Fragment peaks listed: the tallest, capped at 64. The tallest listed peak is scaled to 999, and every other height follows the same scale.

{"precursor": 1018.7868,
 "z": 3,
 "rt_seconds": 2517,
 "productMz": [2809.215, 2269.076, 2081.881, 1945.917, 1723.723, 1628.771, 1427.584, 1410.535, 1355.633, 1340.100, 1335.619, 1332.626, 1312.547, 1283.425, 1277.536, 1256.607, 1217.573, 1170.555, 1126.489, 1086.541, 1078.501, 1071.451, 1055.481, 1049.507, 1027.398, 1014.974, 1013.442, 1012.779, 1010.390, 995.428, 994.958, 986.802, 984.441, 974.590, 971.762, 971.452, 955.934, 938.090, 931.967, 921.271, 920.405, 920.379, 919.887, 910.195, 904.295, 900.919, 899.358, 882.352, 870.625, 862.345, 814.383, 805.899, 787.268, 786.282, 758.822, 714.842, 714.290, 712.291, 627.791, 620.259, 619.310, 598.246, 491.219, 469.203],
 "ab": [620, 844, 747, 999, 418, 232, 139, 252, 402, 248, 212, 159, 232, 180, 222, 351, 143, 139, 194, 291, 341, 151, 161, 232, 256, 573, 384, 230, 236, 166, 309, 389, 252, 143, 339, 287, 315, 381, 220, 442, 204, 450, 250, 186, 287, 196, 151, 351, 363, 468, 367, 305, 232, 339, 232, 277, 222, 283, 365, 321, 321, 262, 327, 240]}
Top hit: FVPAENDSILMNPAQDGEVQLS[+79.9663]QNDDK (90%)
Mods: phosphorylation on S22; Calculated monoisotopic mass: 3053.3325 Da; Cleavages seen: 11 of 26; Residues the ladder does not order: F1-I9, P13-Q15, G17-E18, S22-Q23, N24-K27
Interpreted peaks: 469.203 [PAQDG internal]; 491.219 [y4+]; 598.246 [PAQDGE internal]; 714.290 [y12++]; 786.282 [y6+]; 899.358 [y7+]; 1010.390 [y8-NH3+]; 1012.779 [p-H2O+++]; 1027.398 [y8+]; 1086.541 [b10+]; 1126.489 [y9+]; 1217.573 [b11+]; 1312.547 [y11+]; 1355.633 [y25-H3PO4++]; 1410.535 [y12-NH3+]; 1427.584 [y12+]; 1723.723 [y15+]; 2081.881 [y18+]; 2269.076 [b21+]

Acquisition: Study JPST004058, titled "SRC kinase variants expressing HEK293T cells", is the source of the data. The biological source of the sample is Homo sapiens. Sample details: strain: HEK293T; material: cell lysate; extract: TiO2 phosphopeptide enrichment. Enzyme: trypsin.